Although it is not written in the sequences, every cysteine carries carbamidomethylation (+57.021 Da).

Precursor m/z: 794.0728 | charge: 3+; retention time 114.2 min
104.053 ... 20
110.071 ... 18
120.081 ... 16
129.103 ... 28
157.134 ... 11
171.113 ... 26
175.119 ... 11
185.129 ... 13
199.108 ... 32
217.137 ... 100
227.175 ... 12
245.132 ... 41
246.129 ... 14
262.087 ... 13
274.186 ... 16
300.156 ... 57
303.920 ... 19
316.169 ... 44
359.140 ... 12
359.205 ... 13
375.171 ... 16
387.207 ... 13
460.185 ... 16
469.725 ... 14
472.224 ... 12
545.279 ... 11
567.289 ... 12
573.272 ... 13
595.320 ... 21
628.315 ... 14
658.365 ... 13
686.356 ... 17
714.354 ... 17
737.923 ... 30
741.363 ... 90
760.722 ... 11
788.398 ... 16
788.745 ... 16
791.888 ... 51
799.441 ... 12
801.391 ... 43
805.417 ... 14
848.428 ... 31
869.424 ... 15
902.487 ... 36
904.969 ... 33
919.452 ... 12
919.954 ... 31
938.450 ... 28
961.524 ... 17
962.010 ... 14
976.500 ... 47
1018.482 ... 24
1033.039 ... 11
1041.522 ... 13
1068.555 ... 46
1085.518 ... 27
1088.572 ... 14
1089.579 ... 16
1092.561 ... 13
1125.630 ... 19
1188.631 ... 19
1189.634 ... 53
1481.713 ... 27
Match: MIAILTEN[Deamidated]YGGKWPFWLSPR
Match confidence: good, 90%
PTMs: deamidation on N8
Precursor mass error: -5.0 ppm
Bonds covered: 11 of 19
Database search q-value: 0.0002
Protein: Threonine--tRNA ligase 1, cytoplasmic (Tars1, Q9D0R2)
Protein positions: 599-618
Species: Mus musculus
Precursor neutral mass: 2379.197 Da
Order not shown by the fragments: M1-I2, E7-K12, W16-L17, S18-P19
Annotation:
104.053 ... 20 = Imm-M
110.071 ... 18 = ?
120.081 ... 16 = Imm-F
129.103 ... 28 = ?
157.134 ... 11 = ?
171.113 ... 26 = ?
175.119 ... 11 = y(1)
185.129 ... 13 = ?
199.108 ... 32 = ?
217.137 ... 100 = a(2)
227.175 ... 12 = ?
245.132 ... 41 = b(2)
246.129 ... 14 = ?
262.087 ... 13 = ?
274.186 ... 16 = ?
300.156 ... 57 = ?
303.920 ... 19 = ?
316.169 ... 44 = b(3)
359.140 ... 12 = ?
359.205 ... 13 = y(3)
375.171 ... 16 = ?
387.207 ... 13 = internal WLS
460.185 ... 16 = ?
469.725 ... 14 = ?
472.224 ... 12 = ?
545.279 ... 11 = ?
567.289 ... 12 = ?
573.272 ... 13 = ?
595.320 ... 21 = ?
628.315 ... 14 = ?
658.365 ... 13 = y(5)
686.356 ... 17 = ?
714.354 ... 17 = ?
737.923 ... 30 = ?
741.363 ... 90 = ?
760.722 ... 11 = ?
788.398 ... 16 = b(14)++
788.745 ... 16 = ?
791.888 ... 51 = ?
799.441 ... 12 = ?
801.391 ... 43 = ?
805.417 ... 14 = ?
848.428 ... 31 = ?
869.424 ... 15 = y(14)++
902.487 ... 36 = y(7)
904.969 ... 33 = ?
919.452 ... 12 = ?
919.954 ... 31 = y(15)++
938.450 ... 28 = ?
961.524 ... 17 = ?
962.010 ... 14 = ?
976.500 ... 47 = y(16)++
1018.482 ... 24 = ?
1033.039 ... 11 = y(17)++
1041.522 ... 13 = ?
1068.555 ... 46 = y(18)++
1085.518 ... 27 = ?
1088.572 ... 14 = y(8)
1089.579 ... 16 = y(8) isotope
1092.561 ... 13 = ?
1125.630 ... 19 = ?
1188.631 ... 19 = ?
1189.634 ... 53 = ?
1481.713 ... 27 = ?

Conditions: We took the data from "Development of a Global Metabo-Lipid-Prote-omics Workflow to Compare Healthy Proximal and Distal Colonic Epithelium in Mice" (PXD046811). Organism of origin: Mus musculus. Experimental condition: genotype: wild type; health: healthy. Proteins were proteolysed with trypsin. The spectra come from Q Exactive HF-X, and fragmentation was by HCD.